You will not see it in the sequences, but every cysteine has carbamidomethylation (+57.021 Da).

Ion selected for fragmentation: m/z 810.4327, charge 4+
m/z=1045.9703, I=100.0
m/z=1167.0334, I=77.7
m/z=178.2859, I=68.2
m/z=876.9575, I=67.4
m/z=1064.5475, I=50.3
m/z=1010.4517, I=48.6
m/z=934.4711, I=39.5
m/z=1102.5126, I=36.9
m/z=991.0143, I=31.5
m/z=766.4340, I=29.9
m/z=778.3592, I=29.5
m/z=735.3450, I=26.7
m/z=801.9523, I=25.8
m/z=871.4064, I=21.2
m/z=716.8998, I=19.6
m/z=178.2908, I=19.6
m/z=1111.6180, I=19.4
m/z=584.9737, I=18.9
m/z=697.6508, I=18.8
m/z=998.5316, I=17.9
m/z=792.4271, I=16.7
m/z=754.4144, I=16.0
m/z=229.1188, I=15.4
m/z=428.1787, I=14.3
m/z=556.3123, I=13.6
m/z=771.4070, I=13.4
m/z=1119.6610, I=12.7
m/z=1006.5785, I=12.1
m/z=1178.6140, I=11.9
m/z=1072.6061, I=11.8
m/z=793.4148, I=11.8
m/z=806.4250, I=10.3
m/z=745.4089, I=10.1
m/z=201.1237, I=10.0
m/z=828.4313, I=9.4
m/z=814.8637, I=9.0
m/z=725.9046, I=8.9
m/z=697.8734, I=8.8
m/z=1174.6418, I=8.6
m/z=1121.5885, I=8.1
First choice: VEIAGPGFINIFLDPAFLAEHVQQALASDR, 90%
Modified residues: none | Formula: C149H228N38O43 | Calculated mass: 3237.6822 Da | Share of listed intensity explained: 29% | Bonds covered: 8 of 29 | From protein: Arginine--tRNA ligase (argS, Q8XCH2) | Order taken from the database: V1-E2, I3-F8, I9-N10, A16-R30
Annotation: 201.1237 = a2 | 229.1188 = b2 | 584.9737 = y16^3 | 771.4070 = b8 | 828.4313 = y15^2 | 876.9575 = y16^2 | 934.4711 = y17^2 | 991.0143 = y18^2 | 998.5316 = b10 | 1064.5475 = y19^2 | 1111.6180 = b11

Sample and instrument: Sample: Escherichia coli. Sample details: fraction: peptide SEC fraction 5. Proteins were subjected to digestion with trypsin. Spectra were acquired by HCD fragmentation; the instrument was Orbitrap Fusion Lumos.